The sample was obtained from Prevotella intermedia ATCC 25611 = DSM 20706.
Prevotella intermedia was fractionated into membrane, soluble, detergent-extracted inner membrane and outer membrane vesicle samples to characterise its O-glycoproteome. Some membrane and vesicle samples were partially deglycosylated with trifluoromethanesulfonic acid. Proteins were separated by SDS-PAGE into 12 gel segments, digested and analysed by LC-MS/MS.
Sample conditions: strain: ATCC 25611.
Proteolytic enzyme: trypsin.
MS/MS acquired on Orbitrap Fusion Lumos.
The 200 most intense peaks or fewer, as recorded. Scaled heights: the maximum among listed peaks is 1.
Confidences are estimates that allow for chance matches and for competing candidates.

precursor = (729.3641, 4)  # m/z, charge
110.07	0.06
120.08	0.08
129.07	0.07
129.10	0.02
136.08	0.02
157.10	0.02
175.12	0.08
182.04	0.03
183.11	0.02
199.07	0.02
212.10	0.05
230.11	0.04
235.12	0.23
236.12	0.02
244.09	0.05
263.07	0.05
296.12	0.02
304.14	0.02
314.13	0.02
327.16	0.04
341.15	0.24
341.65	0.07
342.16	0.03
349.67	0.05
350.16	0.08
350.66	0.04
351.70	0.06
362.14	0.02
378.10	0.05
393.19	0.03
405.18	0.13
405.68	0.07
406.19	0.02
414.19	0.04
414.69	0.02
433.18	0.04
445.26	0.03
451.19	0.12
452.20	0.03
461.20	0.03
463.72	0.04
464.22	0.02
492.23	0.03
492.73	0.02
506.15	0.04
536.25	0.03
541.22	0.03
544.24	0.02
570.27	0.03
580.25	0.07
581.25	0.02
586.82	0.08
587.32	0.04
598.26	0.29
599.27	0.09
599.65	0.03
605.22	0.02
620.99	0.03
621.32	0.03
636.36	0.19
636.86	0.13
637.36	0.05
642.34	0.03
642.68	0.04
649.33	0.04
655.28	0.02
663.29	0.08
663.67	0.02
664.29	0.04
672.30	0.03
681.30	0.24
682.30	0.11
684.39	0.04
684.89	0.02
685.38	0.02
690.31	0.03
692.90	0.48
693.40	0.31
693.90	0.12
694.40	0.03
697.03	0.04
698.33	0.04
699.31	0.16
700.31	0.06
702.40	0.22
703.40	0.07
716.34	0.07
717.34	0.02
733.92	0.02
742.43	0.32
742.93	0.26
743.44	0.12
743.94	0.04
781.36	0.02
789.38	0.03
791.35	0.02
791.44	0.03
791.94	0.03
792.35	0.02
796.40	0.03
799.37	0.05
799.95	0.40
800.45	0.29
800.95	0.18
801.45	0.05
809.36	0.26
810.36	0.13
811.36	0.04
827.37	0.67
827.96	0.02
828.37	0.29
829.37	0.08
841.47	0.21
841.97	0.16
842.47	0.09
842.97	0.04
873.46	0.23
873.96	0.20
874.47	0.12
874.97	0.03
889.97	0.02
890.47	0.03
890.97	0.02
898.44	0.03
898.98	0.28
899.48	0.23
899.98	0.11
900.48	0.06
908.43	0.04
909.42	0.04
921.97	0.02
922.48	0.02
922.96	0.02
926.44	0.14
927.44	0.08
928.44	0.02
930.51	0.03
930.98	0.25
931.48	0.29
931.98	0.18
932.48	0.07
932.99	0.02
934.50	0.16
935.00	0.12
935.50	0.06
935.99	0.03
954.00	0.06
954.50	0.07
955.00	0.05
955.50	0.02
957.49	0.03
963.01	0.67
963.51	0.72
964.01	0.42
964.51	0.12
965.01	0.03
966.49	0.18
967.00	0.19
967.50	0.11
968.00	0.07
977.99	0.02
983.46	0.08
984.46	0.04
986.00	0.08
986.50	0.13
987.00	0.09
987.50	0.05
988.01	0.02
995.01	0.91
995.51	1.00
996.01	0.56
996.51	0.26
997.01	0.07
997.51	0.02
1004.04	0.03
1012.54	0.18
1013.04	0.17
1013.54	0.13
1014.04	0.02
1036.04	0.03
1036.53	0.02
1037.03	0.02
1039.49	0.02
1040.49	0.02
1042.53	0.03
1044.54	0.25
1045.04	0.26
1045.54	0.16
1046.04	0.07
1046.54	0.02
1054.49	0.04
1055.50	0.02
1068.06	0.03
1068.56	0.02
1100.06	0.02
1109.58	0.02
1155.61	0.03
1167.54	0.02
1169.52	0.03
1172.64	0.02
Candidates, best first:
- HPSEFTQVGADM(+15.99)DVIVLEIDKENRR (firm, 99%)
Formula: C124H200N36O43S
Mass error: -0.6 ppm
Intensity explained: 92%
Cleavages seen: 18 of 24
Observed mass: 2913.427 Da
Identified fragments:
- y1, 175.12
- y3, 445.26
- y5, 702.40
- y5++, 351.70
- y7, 930.51
- y9, 1172.64
- y9++, 586.82
- y10++, 636.36
- y11++, 692.90
- y12++, 742.43
- y13++, 799.95
- y14++, 873.46
- y15++, 930.98
- y15+++, 620.99
- y16++, 966.49
- y17++, 995.01
- y17+++, 663.67
- y18++, 1044.54
- b2, 235.12
- b4, 451.19
- b5, 598.26
- b6, 699.31
- b6++, 350.16
- b7, 827.37
- b7++, 414.19
- b8, 926.44
- b8++, 463.72
- b9, 983.46
- b9++, 492.23
- b10, 1054.49
- b11, 1169.52
- y5-H2O, 684.39
- y5-NH3, 685.38
- y8-NH3, 1042.53
- y9-NH3, 1155.61
- y12-NH3++, 733.92
- y13-NH3++, 791.44
- y14-CH4SO++, 841.47
- y15-CH4SO++, 898.98
- y15-H2O++, 921.97
- y16-CH4SO++, 934.50
- y16-H2O++, 957.49
- y17-CH4SO++, 963.01
- y17-H2O++, 986.00
- y17-NH3++, 986.50
- y18-CH4SO++, 1012.54
- y18-NH3++, 1036.04
- y19-NH3++, 1100.06
- b3-H2O, 304.14
- b4-H2O, 433.18
- b5-H2O, 580.25
- b6-H2O, 681.30
- b6-H2O++, 341.15
- b7-H2O, 809.36
- b7-H2O++, 405.18
- b8-H2O, 908.43
- a5, 570.27
- a7, 799.37
- a8, 898.44
- int GA, 129.07
- int VG-CO, 129.10
- int VG, 157.10
- int TQ-H2O, 212.10
- int TQ, 230.11
- int EN, 244.09
- int DM(+15.99), 263.07
- int PSE-H2O, 296.12
- int PSE, 314.13
- int M(+15.99)DV, 362.14
- int DM(+15.99)D, 378.10
- int PSEF, 461.20
- int PSEFTQ, 690.31
- Imm-H, 110.07
- Imm-F, 120.08
- b2 iso1, 236.12
- b6-H2O++ iso1, 341.65
- b6-H2O++ iso2, 342.16
- b6++ iso1, 350.66
- b7-H2O++ iso1, 405.68
- b7-H2O++ iso2, 406.19
- b7++ iso1, 414.69
- b4 iso1, 452.20
- b8++ iso1, 464.22
- b9++ iso1, 492.73
- b5-H2O iso1, 581.25
- y9++ iso1, 587.32
- b5 iso1, 599.27
- y15+++ iso1, 621.32
- y10++ iso1, 636.86
- y10++ iso2, 637.36
- b6-H2O iso1, 682.30
- y11++ iso1, 693.40
- y11++ iso2, 693.90
- y11++ iso3, 694.40
- b6 iso1, 700.31
- y5 iso1, 703.40
- y12++ iso1, 742.93
- y12++ iso2, 743.44
- y12++ iso3, 743.94
- y13-NH3++ iso1, 791.94
- y13++ iso1, 800.45
- y13++ iso2, 800.95
- y13++ iso3, 801.45
- b7-H2O iso1, 810.36
- b7-H2O iso2, 811.36
- b7 iso1, 828.37
- b7 iso2, 829.37
- y14-CH4SO++ iso1, 841.97
- y14-CH4SO++ iso2, 842.47
- y14-CH4SO++ iso3, 842.97
- y14++ iso1, 873.96
- y14++ iso2, 874.47
- y14++ iso3, 874.97
- y15-CH4SO++ iso1, 899.48
- y15-CH4SO++ iso2, 899.98
- y15-CH4SO++ iso3, 900.48
- y15-H2O++ iso1, 922.48
- b8 iso1, 927.44
- b8 iso2, 928.44
- y15++ iso1, 931.48
- y15++ iso2, 931.98
- y15++ iso3, 932.48
- y16-CH4SO++ iso1, 935.00
- y16-CH4SO++ iso2, 935.50
- y16-CH4SO++ iso3, 935.99
- y17-CH4SO++ iso1, 963.51
- y17-CH4SO++ iso2, 964.01
- y17-CH4SO++ iso3, 964.51
- y16++ iso1, 967.00
- y16++ iso2, 967.50
- y16++ iso3, 968.00
- b9 iso1, 984.46
- y17-NH3++ iso1, 987.00
- y17-NH3++ iso2, 987.50
- y17-NH3++ iso3, 988.01
- y17++ iso1, 995.51
- y17++ iso2, 996.01
- y17++ iso3, 996.51
- y18-CH4SO++ iso1, 1013.04
- y18-CH4SO++ iso2, 1013.54
- y18-CH4SO++ iso3, 1014.04
- y18++ iso1, 1045.04
- y18++ iso2, 1045.54
- y18++ iso3, 1046.04
- b10 iso1, 1055.50